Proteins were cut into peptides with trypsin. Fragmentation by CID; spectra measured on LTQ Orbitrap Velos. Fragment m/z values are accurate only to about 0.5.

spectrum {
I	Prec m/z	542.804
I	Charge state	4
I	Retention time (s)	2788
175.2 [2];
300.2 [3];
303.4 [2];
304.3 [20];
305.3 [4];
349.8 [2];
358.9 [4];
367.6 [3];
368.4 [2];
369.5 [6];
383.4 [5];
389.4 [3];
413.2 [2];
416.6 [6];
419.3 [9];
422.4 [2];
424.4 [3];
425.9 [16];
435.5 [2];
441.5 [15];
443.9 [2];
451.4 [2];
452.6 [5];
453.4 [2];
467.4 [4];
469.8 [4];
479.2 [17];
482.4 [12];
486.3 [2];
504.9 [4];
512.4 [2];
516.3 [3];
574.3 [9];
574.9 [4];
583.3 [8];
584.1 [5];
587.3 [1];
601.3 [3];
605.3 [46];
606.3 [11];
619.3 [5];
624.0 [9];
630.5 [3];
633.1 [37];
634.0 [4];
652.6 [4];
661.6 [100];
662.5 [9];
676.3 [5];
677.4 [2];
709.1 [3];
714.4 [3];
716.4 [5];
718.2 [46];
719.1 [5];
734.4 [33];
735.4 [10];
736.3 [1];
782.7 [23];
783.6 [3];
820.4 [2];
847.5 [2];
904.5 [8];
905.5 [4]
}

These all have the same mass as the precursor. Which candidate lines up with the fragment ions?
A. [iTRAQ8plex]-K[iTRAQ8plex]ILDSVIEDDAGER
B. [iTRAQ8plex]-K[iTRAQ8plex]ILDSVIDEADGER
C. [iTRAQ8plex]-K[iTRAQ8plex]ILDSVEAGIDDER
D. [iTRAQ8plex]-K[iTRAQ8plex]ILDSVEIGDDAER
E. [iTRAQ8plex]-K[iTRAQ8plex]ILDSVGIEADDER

Answer: E
Matched b and y ion counts: 11 for A, 12 for B, 11 for C, 14 for D and 20 for E.

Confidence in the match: 99%
Identified fragments: 175.2 [y1]; 304.3 [y2]; 419.3 [y3]; 424.4 [y7++]; 425.9 [b2++]; 482.4 [b3++]; 516.3 [y4-H2O]; 605.3 [y5]; 606.3 [y5 isotope]; 624.0 [b6-H2O++]; 633.1 [b6++]; 661.6 [b7++]; 718.2 [b8++]; 734.4 [y6]; 735.4 [y6 isotope]; 782.7 [b9++]; 847.5 [y7]; 904.5 [y8]; 905.5 [y8 isotope]